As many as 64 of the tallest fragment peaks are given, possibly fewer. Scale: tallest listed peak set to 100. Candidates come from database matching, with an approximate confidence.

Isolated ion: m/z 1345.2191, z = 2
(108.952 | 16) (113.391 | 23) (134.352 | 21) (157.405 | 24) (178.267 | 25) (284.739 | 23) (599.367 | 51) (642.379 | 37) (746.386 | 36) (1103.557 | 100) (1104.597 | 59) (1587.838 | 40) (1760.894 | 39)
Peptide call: AKIELSSTVSTEINLPFITADASGPK - toss-up
Neutral mass: 2688.424 Da
Interpreted peaks: 642.379 -> b6, 1103.557 -> y11, 1760.894 -> y17

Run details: Sample conditions: organism: Saccharomyces cerevisiae. The digest was prepared with trypsin. How were the ions fragmented? By HCD.